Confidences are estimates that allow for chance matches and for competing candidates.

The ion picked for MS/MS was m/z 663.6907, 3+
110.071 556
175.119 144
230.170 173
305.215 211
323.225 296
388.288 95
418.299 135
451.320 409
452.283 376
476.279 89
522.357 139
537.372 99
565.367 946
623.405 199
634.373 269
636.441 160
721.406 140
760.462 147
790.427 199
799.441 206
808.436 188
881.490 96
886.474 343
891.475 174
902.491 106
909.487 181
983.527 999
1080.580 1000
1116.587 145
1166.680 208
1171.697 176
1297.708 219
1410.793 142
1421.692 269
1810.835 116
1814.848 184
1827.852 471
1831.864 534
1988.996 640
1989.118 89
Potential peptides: {"(+304.21)-LTDSSTPPSGSAQIAPR": "99%"}
Mods: a TMTpro tag on the N-terminus
Monoisotopic mass: 1988.0499 Da
Error: +0.2 ppm
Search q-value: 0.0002
Precursor neutral mass: 1988.050 Da
Peak labels:
m/z 175.119: y1
m/z 305.215: cleaved tag
m/z 418.299: b1
m/z 634.373: b3
m/z 721.406: b4
m/z 790.427: b5-H2O
m/z 799.441: y8
m/z 808.436: b5
m/z 881.490: a6
m/z 886.474: y9
m/z 891.475: b6-H2O
m/z 909.487: b6
m/z 983.527: y10
m/z 1080.580: y11
Likely also present: (+304.21)-GNPTVEVDLHTAK(+304.21)/3 at m/z 663.71, with y1 451.320, b2 476.279, y2 522.357, y3 623.405, y4 760.462, b6 902.491, b8 1116.587

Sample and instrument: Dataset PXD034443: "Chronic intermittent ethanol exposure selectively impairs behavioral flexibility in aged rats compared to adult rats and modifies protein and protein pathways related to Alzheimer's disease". The sample material stems from Rattus norvegicus. Conditions of this sample: material: hippocampus; time: young adult (8 weeks old at start); tmt mix: ethanol gavage and water gavage rats; fraction: 22. Proteins were proteolysed with trypsin. Acquired on Q Exactive HF.